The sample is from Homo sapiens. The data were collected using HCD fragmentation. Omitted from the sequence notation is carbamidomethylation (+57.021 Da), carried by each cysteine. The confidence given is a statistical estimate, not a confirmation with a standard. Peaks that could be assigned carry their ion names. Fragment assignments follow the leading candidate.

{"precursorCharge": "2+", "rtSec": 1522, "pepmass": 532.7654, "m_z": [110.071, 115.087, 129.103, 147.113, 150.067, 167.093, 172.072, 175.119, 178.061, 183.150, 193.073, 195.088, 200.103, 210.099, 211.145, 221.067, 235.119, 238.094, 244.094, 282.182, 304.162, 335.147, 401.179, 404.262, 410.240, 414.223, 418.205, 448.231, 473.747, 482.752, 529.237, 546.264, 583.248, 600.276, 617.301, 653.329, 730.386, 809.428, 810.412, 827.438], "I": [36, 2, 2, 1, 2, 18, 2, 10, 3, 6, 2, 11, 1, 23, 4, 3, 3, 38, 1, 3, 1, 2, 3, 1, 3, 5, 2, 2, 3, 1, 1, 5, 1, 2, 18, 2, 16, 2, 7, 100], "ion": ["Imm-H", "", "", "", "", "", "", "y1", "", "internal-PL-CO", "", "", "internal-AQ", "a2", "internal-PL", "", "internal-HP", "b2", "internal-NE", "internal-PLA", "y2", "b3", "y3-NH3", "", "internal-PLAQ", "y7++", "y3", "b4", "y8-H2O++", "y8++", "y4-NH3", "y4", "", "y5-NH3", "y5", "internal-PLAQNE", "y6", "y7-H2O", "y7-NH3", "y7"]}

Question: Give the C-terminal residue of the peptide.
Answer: R, that is, arginine.

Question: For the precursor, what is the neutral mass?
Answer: 1063.516 Da, the result of (m/z minus 1.00728) times 2.

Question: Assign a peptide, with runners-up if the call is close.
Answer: {"(carb)-GHPLAQNER": 0.99}

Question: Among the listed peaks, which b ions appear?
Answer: b2, b3 and b4.

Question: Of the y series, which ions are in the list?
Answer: y1, y2, y3, y4, y5, y6, y7 and y8.

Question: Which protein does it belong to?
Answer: Sorting nexin-3 (SNX3, O60493), residues 131 to 139 (shared; other genes: 1).